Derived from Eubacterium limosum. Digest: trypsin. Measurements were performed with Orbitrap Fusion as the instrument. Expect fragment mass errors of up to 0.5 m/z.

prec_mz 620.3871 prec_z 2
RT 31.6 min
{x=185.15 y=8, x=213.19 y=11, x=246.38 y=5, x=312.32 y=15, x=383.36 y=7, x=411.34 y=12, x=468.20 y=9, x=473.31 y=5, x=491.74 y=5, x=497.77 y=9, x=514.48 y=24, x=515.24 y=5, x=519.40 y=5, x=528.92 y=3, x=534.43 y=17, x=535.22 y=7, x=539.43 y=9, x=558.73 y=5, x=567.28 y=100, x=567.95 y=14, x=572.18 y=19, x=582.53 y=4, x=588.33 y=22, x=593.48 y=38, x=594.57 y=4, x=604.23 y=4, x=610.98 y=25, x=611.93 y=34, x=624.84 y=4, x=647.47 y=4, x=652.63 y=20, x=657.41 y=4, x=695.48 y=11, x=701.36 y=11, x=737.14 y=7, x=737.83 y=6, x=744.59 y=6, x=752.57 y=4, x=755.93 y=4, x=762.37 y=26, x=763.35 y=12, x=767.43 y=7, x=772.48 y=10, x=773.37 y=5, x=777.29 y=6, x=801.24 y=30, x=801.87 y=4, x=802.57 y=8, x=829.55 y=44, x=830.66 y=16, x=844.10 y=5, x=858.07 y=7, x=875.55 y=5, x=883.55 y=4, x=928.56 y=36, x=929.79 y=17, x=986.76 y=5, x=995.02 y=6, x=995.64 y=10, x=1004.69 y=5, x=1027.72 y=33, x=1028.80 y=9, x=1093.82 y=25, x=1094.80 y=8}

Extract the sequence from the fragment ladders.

The neutral mass is 1238.760 Da for the 2+ precursor at m/z 620.3871.

From a start of water plus a proton (19.018), the y ions read from the C-terminal end:
y2 246.38: +227.36 = a gap that may be A + R, or K/Q + V, or L/I + N (this step gives no order)
y4 473.31: +226.93 = a gap that may be A + R, or K/Q + V, or L/I + N (this step gives no order)
y5 588.33: +115.02 = D
y6 701.36: +113.03 = L/I
y7 772.48: +71.12 = A
y8 829.55: +57.07 = G
y9 928.56: +99.01 = V
y10 1027.72: +99.16 = V
Between the last y ion and the whole peptide (MH+): 212.05 = a gap that may be D + P, or L/I + V (this step gives no order)

b series, N-terminal end first, starting from the mass of a proton (1.007):
b2 213.19: +212.18 = a gap that may be D + P, or L/I + V (this step gives no order)
b3 312.32: +99.13 = V
b4 411.34: +99.02 = V
b? 539.43: +128.09 = a gap that may be K/Q, or A + G (this step gives no order)
b? 652.63: +113.20 = L/I
b? 767.43: +114.80 = D
b? 1093.82: +326.39 = perhaps Y + Y
Taking water and the last b ion from MH+ leaves 127.94 = K/Q

Across the two ladders, b 1093.82 to the complement of y 246.38: 99.43 = V

Sequence with mass gaps: [212.18 Da]VVGALD[226.93 Da]V(K/Q). Any L could be I.

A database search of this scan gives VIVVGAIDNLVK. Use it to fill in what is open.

212.18 = VI (calculated 212.152)
226.93 = NL (calculated 227.127)
Total: 1238.760 Da calculated, 1238.760 Da from the precursor.

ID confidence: 99%
Assignments:
mz,ion
185.15,a2
213.19,b2
246.38,y2
312.32,b3
383.36,a4
411.34,b4
473.31,y4
514.48,y10++
539.43,b6
588.33,y5
652.63,b7
701.36,y6
767.43,b8
772.48,y7
773.37,y7 M+1
829.55,y8
830.66,y8 M+1
928.56,y9
1027.72,y10
1028.80,y10 M+1
1093.82,b11
1094.80,b11 M+1